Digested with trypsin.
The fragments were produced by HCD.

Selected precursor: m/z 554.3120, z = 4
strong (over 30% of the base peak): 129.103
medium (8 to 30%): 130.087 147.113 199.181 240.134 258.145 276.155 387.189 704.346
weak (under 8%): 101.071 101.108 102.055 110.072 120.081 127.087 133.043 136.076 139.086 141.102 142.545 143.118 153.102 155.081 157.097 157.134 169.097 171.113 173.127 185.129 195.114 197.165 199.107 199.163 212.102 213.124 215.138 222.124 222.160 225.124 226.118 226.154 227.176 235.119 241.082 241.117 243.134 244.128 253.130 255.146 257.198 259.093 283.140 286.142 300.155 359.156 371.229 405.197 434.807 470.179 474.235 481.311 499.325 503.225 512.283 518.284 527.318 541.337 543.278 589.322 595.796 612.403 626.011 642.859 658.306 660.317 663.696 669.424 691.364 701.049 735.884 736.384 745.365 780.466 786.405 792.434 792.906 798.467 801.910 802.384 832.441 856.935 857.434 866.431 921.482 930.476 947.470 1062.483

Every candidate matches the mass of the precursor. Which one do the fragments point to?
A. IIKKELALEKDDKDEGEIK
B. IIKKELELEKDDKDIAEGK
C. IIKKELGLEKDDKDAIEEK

It's C: IIKKELGLEKDDKDAIEEK.

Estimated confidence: very high
Marked peaks:
101.108	K immonium
102.055	E immonium
129.103	y1-H2O
130.087	y1-NH3
143.118	internal LG-CO
147.113	y1
157.134	internal AI-CO
171.113	internal LG
185.129	internal AI
199.181	a2
215.138	internal EL-CO
225.124	internal EL-H2O
227.176	b2
241.082	internal EE-H2O
243.134	internal EL
244.128	internal KD
257.198	internal KK
258.145	y2-H2O
259.093	internal EE
276.155	y2
300.155	internal ELG
359.156	internal KDD
371.229	internal KEL
387.189	y3-H2O
405.197	y3
474.235	y8++
499.325	internal IKKE
518.284	y4
589.322	y5
595.796	y10++
612.403	b5
660.317	y11++
701.049	y18+++
704.346	y6
745.365	y13++
792.906	y14-H2O++
801.910	y14++
832.441	y7
857.434	y15-H2O++
866.431	y15++
921.482	y16-H2O++
930.476	y16++
947.470	y8
1062.483	y9